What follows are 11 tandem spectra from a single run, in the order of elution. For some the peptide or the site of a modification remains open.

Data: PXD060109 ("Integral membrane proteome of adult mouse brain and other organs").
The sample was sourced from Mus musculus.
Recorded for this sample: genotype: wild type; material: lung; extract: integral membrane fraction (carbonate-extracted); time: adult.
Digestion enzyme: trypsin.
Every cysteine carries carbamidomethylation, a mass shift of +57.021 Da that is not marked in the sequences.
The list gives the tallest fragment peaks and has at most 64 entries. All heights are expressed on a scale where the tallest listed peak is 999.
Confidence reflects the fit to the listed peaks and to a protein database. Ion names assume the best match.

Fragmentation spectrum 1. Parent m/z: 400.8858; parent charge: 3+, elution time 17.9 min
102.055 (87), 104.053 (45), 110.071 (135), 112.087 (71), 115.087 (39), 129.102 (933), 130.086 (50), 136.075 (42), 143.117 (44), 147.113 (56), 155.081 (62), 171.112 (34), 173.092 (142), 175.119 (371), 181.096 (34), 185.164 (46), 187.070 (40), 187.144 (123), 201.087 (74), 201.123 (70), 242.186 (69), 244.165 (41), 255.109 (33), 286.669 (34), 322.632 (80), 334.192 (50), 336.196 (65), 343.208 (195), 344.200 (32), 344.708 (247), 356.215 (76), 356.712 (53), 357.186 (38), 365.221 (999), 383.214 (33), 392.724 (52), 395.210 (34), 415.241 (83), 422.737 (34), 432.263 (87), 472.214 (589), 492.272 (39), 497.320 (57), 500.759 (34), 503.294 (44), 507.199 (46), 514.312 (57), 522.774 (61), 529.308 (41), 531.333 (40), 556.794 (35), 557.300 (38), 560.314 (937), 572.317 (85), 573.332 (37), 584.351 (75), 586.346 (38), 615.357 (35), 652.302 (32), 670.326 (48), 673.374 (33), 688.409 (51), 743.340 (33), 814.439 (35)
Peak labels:
| m/z | ion |
|---|---|
| 175.119 | y1 |
| 432.263 | y3 |
| 531.333 | y4 |
| 365.221 | y6²⁺ |
| 422.737 | y7²⁺ |
| 334.192 | y8³⁺ |
| 201.087 | b2 |
| 357.186 | b3 |
| 472.214 | b4 |
| 670.326 | b6 |
| 415.241 | y3-NH3 |
| 514.312 | y4-NH3 |
| 615.357 | y5-NH3 |
| 356.215 | y6-H2O²⁺ |
| 356.712 | y6-NH3²⁺ |
| 492.272 | y8-NH3²⁺ |
| 556.794 | y9-NH3²⁺ |
| 652.302 | b6-H2O |
| 173.092 | a2 |
| 395.210 | parent-NH3³⁺ |
| 102.055 | E immonium |
| 112.087 | R-NH3 immonium |
| 557.300 | y9-NH3²⁺ M+1 |
Proposed peptides: {"AERDPTVTRR": 0.99}

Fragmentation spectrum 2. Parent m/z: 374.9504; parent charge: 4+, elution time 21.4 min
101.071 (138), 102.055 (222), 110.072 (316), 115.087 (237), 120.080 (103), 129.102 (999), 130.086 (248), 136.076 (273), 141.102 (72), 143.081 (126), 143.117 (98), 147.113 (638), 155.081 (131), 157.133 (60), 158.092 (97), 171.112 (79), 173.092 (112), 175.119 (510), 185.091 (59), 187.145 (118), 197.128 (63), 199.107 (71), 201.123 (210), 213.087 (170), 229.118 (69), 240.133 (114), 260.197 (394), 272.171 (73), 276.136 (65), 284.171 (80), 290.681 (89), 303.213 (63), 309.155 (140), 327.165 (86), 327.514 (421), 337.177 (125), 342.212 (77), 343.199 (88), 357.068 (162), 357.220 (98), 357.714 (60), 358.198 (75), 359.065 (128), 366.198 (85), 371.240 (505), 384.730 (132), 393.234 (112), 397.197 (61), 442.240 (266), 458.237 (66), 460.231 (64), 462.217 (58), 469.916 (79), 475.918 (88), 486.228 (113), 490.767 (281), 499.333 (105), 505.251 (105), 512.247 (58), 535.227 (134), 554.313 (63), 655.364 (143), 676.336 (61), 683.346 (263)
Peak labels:
| m/z | ion |
|---|---|
| 175.119 | y1 |
| 371.240 | y3 |
| 499.333 | y4 |
| 357.714 | y6²⁺ |
| 393.234 | y7²⁺ |
| 475.918 | y12³⁺ |
| 486.228 | b4 |
| 158.092 | y1-NH3 |
| 173.092 | a2 |
| 458.237 | a4 |
| 101.071 | Q immonium |
| 102.055 | E immonium |
Proposed peptides: {"AEREPEASQKPVR": 0.99}

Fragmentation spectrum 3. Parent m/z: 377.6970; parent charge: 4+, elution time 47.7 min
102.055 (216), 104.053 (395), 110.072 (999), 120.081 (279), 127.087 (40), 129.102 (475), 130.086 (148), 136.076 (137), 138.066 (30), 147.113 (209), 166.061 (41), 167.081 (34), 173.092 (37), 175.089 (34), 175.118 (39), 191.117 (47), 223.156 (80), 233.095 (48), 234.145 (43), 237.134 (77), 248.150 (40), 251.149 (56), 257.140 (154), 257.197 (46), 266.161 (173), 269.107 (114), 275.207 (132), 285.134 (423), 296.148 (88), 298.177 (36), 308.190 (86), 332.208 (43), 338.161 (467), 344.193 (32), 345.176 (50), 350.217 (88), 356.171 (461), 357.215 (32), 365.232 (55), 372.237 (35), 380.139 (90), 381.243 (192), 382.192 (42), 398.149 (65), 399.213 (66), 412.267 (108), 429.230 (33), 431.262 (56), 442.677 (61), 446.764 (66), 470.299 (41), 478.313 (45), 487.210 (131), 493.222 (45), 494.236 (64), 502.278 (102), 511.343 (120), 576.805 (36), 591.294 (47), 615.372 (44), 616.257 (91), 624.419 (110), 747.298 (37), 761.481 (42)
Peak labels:
| m/z | ion |
|---|---|
| 147.113 | y1 |
| 275.207 | y2 |
| 412.267 | y3 |
| 624.419 | y5 |
| 761.481 | y6 |
| 381.243 | y6²⁺ |
| 446.764 | y7²⁺ |
| 298.177 | y7³⁺ |
| 576.805 | y9²⁺ |
| 285.134 | b2 |
| 356.171 | b3 |
| 487.210 | b4 |
| 616.257 | b5 |
| 747.298 | b6 |
| 442.677 | b7²⁺ |
| 129.102 | y1-H2O |
| 130.086 | y1-NH3 |
| 257.197 | y2-H2O |
| 502.278 | y8-H2O²⁺ |
| 338.161 | b3-H2O |
| 257.140 | a2 |
| 223.156 | int HI-CO |
| 237.134 | int VH |
| 251.149 | int HI |
| 266.161 | int HK |
| 269.107 | int MH |
| 350.217 | int HIV |
| 365.232 | int VHK |
| 380.139 | int EMH-H2O |
| 382.192 | int MHI |
| 398.149 | int EMH |
| 478.313 | int IVHK |
| 102.055 | E immonium |
| 104.053 | M immonium |
| 110.072 | H immonium |
| 120.081 | F immonium |
Proposed peptides: {"HFAMEMHIVHKK": 0.99}

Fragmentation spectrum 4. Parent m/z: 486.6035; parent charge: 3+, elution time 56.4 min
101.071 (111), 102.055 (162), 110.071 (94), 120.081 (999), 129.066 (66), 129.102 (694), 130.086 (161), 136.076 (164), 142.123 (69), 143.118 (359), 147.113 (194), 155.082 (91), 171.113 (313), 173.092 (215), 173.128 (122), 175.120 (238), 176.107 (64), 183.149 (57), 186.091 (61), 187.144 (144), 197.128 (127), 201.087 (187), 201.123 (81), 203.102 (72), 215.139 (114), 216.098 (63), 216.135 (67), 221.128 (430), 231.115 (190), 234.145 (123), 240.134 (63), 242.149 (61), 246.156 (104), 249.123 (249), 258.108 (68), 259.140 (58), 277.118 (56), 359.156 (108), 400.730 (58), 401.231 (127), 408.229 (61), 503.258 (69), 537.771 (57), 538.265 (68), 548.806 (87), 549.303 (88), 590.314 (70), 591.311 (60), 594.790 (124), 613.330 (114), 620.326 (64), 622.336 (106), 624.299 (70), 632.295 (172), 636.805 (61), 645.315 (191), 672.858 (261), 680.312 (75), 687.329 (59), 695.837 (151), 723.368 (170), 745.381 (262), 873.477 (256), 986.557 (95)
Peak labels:
| m/z | ion |
|---|---|
| 175.120 | y1 |
| 246.156 | y2 |
| 503.258 | y4 |
| 632.295 | y5 |
| 745.381 | y6 |
| 873.477 | y7 |
| 986.557 | y8 |
| 622.336 | y10²⁺ |
| 672.858 | y11²⁺ |
| 215.139 | b2 |
| 548.806 | y9-H2O²⁺ |
| 549.303 | y9-NH3²⁺ |
| 613.330 | y10-H2O²⁺ |
| 197.128 | b2-H2O |
| 187.144 | a2 |
| 359.156 | int TEQ |
| 101.071 | Q immonium |
| 102.055 | E immonium |
Proposed peptides: {"ITEQIKIEQEAR": 0.99}

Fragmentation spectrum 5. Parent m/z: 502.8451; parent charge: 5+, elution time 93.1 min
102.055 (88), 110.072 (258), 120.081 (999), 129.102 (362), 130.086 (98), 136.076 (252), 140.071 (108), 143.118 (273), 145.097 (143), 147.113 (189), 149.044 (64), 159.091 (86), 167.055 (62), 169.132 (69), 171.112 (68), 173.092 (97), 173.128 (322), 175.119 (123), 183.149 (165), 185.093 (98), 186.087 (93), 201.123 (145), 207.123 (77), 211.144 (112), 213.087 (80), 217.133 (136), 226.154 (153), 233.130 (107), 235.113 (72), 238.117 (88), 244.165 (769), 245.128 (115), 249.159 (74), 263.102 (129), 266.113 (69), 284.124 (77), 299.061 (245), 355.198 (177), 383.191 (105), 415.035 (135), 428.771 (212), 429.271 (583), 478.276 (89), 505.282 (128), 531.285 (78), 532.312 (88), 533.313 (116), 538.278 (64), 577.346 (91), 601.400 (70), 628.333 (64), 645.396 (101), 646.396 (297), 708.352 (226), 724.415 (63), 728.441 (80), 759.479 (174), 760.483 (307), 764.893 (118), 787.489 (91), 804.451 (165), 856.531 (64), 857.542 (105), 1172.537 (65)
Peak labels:
| m/z | ion |
|---|---|
| 147.113 | y1 |
| 244.165 | y2 |
| 577.346 | y5 |
| 724.415 | y6 |
| 628.333 | y11²⁺ |
| 708.352 | y12²⁺ |
| 764.893 | y13²⁺ |
| 129.102 | y1-H2O |
| 130.086 | y1-NH3 |
| 226.154 | y2-H2O |
| 213.087 | b2-H2O |
| 284.124 | b3-H2O |
| 383.191 | b4-H2O |
| 102.055 | a1 |
| 110.072 | H immonium |
| 120.081 | F immonium |
Proposed peptides: {"ETAVFDATM(+15.99)ICSGHHIFPHVPK": 0.90}

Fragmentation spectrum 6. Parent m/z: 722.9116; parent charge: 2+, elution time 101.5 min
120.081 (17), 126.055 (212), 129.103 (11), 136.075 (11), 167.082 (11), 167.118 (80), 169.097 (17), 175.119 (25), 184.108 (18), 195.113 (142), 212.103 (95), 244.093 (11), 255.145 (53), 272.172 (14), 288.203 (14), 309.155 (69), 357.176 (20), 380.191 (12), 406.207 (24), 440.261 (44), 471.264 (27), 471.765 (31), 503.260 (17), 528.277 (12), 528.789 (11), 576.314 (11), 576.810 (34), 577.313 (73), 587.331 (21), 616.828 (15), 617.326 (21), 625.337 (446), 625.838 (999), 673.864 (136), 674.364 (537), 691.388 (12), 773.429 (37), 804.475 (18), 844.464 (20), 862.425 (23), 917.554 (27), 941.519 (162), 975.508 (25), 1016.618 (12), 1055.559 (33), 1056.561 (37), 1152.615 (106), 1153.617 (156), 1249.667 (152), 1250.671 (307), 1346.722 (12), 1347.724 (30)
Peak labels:
| m/z | ion |
|---|---|
| 175.119 | y1 |
| 691.388 | y5 |
| 804.475 | y6 |
| 917.554 | y7 |
| 1016.618 | y8 |
| 674.364 | y5-NH3 |
Proposed peptides: {"IDEAVLITWTKR": 0.90}

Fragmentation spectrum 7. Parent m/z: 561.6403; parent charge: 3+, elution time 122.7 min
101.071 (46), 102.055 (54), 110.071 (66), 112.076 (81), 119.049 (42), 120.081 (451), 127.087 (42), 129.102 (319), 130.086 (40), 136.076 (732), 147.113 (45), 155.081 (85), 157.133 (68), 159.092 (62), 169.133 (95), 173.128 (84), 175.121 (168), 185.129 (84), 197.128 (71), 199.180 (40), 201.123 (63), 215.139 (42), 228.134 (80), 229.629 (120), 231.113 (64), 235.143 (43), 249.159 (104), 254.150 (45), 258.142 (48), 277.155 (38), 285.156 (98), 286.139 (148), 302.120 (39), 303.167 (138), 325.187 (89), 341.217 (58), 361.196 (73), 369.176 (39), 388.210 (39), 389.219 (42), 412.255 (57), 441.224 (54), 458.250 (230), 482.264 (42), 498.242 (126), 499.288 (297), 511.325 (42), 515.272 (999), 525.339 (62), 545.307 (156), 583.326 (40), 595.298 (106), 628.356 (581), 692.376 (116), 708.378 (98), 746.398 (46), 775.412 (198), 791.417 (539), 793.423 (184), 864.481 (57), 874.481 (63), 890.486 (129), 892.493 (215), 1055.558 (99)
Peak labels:
| m/z | ion |
|---|---|
| 175.121 | y1 |
| 361.196 | y2 |
| 458.250 | y3 |
| 229.629 | y3²⁺ |
| 515.272 | y4 |
| 258.142 | y4²⁺ |
| 628.356 | y5 |
| 791.417 | y6 |
| 890.486 | y7 |
| 545.307 | b5 |
| 692.376 | b6 |
| 793.423 | b7 |
| 892.493 | b8 |
| 1055.558 | b9 |
| 441.224 | y3-NH3 |
| 498.242 | y4-NH3 |
| 775.412 | b7-H2O |
| 388.210 | b7-H2O²⁺ |
| 874.481 | b8-H2O |
| 127.087 | int GP-CO |
| 155.081 | int GP |
| 169.133 | int PV-CO |
| 173.128 | int TV-CO |
| 197.128 | int PV |
| 201.123 | int TV |
| 249.159 | int YL-CO |
| 254.150 | int GPV |
| 277.155 | int YL |
| 120.081 | F immonium |
| 136.076 | Y immonium |
| 159.092 | W immonium |
Proposed peptides: {"KYGPVFTVYLGPWR": 0.99}

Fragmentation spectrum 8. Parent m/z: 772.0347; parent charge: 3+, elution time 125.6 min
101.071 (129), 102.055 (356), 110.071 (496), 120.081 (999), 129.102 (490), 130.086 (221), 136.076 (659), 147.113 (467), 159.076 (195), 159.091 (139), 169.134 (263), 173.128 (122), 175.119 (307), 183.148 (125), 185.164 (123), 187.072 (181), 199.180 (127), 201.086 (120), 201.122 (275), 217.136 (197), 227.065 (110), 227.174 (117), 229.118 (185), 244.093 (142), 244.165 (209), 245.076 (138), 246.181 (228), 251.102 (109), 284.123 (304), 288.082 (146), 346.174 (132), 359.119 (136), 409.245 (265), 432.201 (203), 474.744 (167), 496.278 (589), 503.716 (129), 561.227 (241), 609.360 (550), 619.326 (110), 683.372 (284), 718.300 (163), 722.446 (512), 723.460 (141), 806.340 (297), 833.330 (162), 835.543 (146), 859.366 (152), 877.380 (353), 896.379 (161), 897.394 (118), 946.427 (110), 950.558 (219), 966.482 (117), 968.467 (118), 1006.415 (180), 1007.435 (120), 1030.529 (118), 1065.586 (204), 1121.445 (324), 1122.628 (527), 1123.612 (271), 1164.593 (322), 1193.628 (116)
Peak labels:
| m/z | ion |
|---|---|
| 147.113 | y1 |
| 246.181 | y2 |
| 409.245 | y3 |
| 496.278 | y4 |
| 609.360 | y5 |
| 722.446 | y6 |
| 835.543 | y7 |
| 950.558 | y8 |
| 1065.586 | y9 |
| 1193.628 | y11 |
| 432.201 | b3 |
| 806.340 | b7 |
| 877.380 | b8 |
| 1006.415 | b9 |
| 503.716 | b9²⁺ |
| 1121.445 | b10 |
| 561.227 | b10²⁺ |
| 129.102 | y1-H2O |
| 130.086 | y1-NH3 |
| 859.366 | b8-H2O |
| 159.076 | int TG |
| 173.128 | int LS-CO |
| 187.072 | int DA |
| 199.180 | int LL-CO |
| 201.086 | int AE |
| 201.122 | int LS |
| 227.065 | int ED-H2O |
| 227.174 | int LL |
| 229.118 | int DL |
| 244.093 | int DAG |
| 245.076 | int ED |
| 251.102 | int SY |
| 288.082 | int GDD |
| 359.119 | int DAGD |
| 102.055 | E immonium |
| 110.071 | H immonium |
| 120.081 | F immonium |
| 136.076 | Y immonium |
Proposed peptides: {"FFHTGTDAEDAGDDLLLSYVK": 0.99}

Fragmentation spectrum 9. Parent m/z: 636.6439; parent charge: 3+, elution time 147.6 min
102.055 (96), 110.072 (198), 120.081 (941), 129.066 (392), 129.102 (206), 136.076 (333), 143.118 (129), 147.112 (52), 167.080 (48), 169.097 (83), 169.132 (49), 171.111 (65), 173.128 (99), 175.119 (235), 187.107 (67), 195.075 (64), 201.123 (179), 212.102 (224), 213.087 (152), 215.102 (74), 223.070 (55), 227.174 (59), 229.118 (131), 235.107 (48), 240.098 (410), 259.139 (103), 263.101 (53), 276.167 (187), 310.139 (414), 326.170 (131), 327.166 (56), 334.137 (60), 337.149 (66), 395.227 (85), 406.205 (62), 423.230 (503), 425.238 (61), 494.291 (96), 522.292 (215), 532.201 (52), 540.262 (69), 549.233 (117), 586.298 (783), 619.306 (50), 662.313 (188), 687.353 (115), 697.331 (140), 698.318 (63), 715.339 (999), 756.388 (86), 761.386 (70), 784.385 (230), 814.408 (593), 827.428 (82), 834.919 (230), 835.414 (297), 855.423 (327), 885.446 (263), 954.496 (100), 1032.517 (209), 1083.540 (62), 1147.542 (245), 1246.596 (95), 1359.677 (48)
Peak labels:
| m/z | ion |
|---|---|
| 175.119 | y1 |
| 276.167 | y2 |
| 423.230 | y3 |
| 586.298 | y4 |
| 715.339 | y5 |
| 814.408 | y6 |
| 885.446 | y7 |
| 1032.517 | y8 |
| 1147.542 | y9 |
| 1246.596 | y10 |
| 1359.677 | y11 |
| 834.919 | y14²⁺ |
| 240.098 | b2 |
| 337.149 | b3 |
| 549.233 | b5 |
| 662.313 | b6 |
| 761.386 | b7 |
| 259.139 | y2-NH3 |
| 406.205 | y3-NH3 |
| 697.331 | y5-H2O |
| 698.318 | y5-NH3 |
| 223.070 | b2-NH3 |
| 532.201 | b5-NH3 |
| 212.102 | a2 |
| 143.118 | int AV-CO |
| 171.111 | int AV |
| 187.107 | int VD-CO |
| 201.123 | int DL-CO |
| 213.087 | int PD |
| 215.102 | int VD |
| 229.118 | int DL |
| 235.107 | int DF-CO |
| 263.101 | int DF |
| 310.139 | int PPD |
| 326.170 | int PDL |
| 334.137 | int DFA |
| 425.238 | int PDLV |
| 522.292 | int PPDLV |
| 540.262 | int PDLVD |
| 102.055 | E immonium |
| 120.081 | F immonium |
| 136.076 | Y immonium |
| 835.414 | y14²⁺ M+1 |
Proposed peptides: {"(-17.03)-QQPPDLVDFAVEYFTR": 0.99}

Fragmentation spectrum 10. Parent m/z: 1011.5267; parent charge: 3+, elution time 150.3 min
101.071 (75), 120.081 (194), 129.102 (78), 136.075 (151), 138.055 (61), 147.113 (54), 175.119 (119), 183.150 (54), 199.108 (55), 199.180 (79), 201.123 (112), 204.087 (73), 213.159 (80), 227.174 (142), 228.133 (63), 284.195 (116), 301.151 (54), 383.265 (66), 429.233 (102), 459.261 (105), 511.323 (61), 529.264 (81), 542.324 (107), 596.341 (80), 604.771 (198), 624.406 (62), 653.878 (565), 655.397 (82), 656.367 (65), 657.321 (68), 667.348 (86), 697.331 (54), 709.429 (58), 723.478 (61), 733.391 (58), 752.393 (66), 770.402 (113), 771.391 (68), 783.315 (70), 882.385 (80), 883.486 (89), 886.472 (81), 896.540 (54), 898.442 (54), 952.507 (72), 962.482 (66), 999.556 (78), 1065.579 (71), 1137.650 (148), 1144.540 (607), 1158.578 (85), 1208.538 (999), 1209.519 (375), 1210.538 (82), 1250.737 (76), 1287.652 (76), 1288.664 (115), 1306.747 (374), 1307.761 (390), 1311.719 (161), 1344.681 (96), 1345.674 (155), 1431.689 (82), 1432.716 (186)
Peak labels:
| m/z | ion |
|---|---|
| 175.119 | y1 |
| 783.315 | y6 |
| 882.385 | y7 |
| 1208.538 | y10 |
| 604.771 | y10²⁺ |
| 529.264 | b6 |
| 657.321 | b8 |
| 770.402 | b9 |
| 883.486 | b10 |
| 1311.719 | b14 |
| 1144.540 | y10-CH4SO |
| 1431.689 | y13-CH4SO |
| 752.393 | b9-H2O |
| 952.507 | b11-H2O |
| 1065.579 | b12-H2O |
| 301.151 | int VNS |
| 429.233 | int SILD |
| 101.071 | Q immonium |
Proposed peptides: {"SSPGSLGAIISILDLLSTVPTQVNSEM(+15.99)MR": 0.50, "SSPGSLGAIISILDLLSTVPTQVNSEMM(+15.99)R": 0.40}
These differ only in where the modification sits.

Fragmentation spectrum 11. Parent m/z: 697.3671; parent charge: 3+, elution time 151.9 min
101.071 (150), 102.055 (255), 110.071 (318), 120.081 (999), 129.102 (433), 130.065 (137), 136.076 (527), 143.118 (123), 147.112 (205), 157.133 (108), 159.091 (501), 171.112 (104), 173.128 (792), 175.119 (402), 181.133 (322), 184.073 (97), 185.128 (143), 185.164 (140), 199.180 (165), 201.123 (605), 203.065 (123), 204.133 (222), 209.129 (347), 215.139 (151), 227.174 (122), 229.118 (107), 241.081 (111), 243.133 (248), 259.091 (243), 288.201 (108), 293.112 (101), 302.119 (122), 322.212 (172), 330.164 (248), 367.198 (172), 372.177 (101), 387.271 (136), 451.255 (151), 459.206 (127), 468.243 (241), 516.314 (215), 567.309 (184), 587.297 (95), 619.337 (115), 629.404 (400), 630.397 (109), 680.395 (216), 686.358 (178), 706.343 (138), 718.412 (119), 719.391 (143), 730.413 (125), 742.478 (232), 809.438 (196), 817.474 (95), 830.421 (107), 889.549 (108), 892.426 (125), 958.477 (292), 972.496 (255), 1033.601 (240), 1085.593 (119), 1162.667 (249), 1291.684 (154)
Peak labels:
| m/z | ion |
|---|---|
| 147.112 | y1 |
| 204.133 | y2 |
| 367.198 | y3 |
| 468.243 | y4 |
| 567.309 | y5 |
| 680.395 | y6 |
| 809.438 | y7 |
| 972.496 | y8 |
| 1085.593 | y9 |
| 203.065 | b2 |
| 892.426 | b8 |
| 129.102 | y1-H2O |
| 102.055 | E immonium |
| 120.081 | F immonium |
| 136.076 | Y immonium |
| 159.091 | W immonium |
Proposed peptides: {"SDVWSFGILLYEIVTYGK": 0.99}